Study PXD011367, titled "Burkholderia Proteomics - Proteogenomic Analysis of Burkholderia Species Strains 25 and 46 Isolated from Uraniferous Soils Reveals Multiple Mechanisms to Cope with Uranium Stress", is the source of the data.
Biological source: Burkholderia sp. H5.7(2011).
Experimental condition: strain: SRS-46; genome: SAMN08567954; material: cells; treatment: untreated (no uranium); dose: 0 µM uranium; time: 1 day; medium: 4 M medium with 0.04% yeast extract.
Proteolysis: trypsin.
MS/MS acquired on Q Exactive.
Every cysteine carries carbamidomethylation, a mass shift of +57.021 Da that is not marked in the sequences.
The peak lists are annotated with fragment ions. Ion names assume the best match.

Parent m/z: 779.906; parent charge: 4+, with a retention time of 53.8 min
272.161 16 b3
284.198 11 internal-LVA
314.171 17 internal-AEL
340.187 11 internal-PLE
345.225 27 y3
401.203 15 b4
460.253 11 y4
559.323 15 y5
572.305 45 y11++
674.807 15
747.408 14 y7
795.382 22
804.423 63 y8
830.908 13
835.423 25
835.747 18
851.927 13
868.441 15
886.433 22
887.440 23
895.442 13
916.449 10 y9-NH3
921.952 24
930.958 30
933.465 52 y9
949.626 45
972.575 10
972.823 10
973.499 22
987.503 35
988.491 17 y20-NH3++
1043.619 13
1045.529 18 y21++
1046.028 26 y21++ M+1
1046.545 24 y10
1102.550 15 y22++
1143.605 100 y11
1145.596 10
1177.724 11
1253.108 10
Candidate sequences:
- TVAELVATQNPADVAALSALPLEGSTVDAVR and a potassium ion in place of a proton (+37.956 Da), position not fixed by the fragments (confidence 0.40)
Measured neutral mass: 3115.595 Da